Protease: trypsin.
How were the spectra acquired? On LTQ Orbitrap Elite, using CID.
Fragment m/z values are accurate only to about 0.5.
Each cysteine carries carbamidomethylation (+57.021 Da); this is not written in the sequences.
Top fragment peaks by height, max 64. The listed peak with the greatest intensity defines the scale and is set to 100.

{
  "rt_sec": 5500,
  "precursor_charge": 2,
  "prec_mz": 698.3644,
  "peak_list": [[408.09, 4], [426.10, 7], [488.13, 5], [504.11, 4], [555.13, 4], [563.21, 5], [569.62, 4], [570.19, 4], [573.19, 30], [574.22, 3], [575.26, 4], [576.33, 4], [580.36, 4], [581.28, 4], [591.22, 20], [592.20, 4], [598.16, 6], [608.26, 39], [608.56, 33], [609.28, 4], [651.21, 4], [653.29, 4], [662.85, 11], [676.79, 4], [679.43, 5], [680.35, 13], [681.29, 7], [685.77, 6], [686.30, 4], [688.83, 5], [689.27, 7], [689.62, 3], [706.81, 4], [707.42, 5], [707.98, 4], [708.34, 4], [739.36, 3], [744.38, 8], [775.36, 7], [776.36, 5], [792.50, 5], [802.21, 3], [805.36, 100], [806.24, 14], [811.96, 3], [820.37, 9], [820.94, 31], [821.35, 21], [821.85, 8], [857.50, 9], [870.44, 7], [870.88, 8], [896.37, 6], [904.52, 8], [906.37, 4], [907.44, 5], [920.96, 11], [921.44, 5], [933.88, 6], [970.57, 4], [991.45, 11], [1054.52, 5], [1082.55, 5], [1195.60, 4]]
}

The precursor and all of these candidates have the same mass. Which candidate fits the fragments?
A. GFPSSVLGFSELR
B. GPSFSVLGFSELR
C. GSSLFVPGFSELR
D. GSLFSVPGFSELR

D

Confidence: 99%
Marked peaks:
  504.11 y4
  651.21 y5
  805.36 y7
  904.52 y8
  991.45 y9
  591.22 b6
  573.19 b6-H2O
  574.22 b6-H2O iso1
  592.20 b6 iso1
  806.24 y7 iso1